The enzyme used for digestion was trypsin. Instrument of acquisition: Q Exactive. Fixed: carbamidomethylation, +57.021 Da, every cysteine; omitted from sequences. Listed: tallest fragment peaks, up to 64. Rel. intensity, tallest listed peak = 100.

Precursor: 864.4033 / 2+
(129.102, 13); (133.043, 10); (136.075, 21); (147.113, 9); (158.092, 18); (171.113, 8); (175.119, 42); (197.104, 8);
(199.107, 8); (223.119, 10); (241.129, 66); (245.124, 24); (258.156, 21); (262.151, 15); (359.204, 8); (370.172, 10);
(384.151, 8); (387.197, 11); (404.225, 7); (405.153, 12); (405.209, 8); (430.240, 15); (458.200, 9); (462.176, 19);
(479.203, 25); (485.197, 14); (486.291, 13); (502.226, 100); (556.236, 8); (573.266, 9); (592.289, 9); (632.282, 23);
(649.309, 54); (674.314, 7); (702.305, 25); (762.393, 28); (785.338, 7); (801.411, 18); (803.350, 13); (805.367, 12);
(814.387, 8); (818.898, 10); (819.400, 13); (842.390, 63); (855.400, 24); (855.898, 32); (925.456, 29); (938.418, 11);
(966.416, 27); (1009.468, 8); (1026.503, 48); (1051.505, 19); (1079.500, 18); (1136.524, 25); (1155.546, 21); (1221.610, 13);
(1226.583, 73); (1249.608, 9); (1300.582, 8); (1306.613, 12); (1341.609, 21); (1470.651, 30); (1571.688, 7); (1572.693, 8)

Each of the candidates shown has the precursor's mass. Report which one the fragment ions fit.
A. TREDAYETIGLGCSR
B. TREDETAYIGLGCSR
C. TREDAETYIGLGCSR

Best fit: C
Number of matched b and y ions: 19 for A, 19 for B and 22 for C.

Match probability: 99%
Ion assignments: 133.043 imm. C(cam) | 136.075 imm. Y | 158.092 y_1-NH3 | 171.113 int(IG) | 175.119 y_1 | 241.129 b_2-NH3 | 245.124 y_2-NH3 | 258.156 b_2 | 262.151 y_2 | 359.204 a_3 | 370.172 b_3-NH3 | 387.197 b_3 | 405.153 y_3-NH3 | 462.176 y_4-NH3 | 479.203 y_4 | 485.197 b_4-NH3 | 502.226 b_4 | 556.236 b_5-NH3 | 573.266 b_5 | 592.289 y_5 | 632.282 y_6-NH3 | 649.309 y_6 | 674.314 a_6 | 702.305 b_6 | 762.393 y_7 | 785.338 b_7-H2O | 803.350 b_7 | 805.367 y_14-NH3++ | 855.400 precursor-H2O++ | 855.898 precursor-NH3++ | 925.456 y_8 | 938.418 a_8 | 966.416 b_8 | 1009.468 y_9-NH3 | 1026.503 y_9 | 1051.505 a_9 | 1079.500 b_9 | 1136.524 b_10 | 1155.546 y_10 | 1221.610 a_11 | 1226.583 y_11 | 1249.608 b_11 | 1341.609 y_12 | 1470.651 y_13